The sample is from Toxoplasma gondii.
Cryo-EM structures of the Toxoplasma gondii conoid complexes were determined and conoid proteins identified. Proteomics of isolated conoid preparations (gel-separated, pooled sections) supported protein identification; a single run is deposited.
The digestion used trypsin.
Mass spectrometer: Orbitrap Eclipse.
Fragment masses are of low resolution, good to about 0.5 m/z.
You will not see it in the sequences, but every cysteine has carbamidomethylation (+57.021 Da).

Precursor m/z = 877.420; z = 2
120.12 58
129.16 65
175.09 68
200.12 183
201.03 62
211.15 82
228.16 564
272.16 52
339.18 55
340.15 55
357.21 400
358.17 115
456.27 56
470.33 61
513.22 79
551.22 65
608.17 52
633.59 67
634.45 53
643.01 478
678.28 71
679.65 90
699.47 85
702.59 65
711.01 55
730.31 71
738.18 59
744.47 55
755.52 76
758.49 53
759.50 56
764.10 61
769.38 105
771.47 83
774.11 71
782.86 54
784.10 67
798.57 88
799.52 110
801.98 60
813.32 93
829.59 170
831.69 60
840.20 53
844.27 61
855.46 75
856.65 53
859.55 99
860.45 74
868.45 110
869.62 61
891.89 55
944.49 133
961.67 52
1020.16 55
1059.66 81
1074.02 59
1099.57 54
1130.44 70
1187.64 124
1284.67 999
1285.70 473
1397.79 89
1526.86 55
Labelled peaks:
175.09 → y1+
272.16 → y2+
456.27 → y4+
513.22 → y5+
829.59 → y8+
944.49 → y9+
1059.66 → y10+
1187.64 → y12+
1284.67 → y13+
643.01 → y13++
1397.79 → y14+
699.47 → y14++
1526.86 → y15+
764.10 → y15++
228.16 → b2+
357.21 → b3+
470.33 → b4+
211.15 → b2-NH3+
339.18 → b3-H2O+
340.15 → b3-NH3+
678.28 → b7-NH3+
200.12 → a2+
868.45 → prec-H2O++
358.17 → b3+ isotope
1285.70 → y13+ isotope
Likeliest peptide: NLELPGADDSTQGPSPR
Est. probability: 99%
Other contenders: nothing close
Modifications: none; Formula: C72H116N22O29; Cleavages seen: 11 of 16; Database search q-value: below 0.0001; Protein: Uncharacterized protein (TGME49_297830, S8FEG9); Organism: Toxoplasma gondii; Measured neutral mass: 1752.825 Da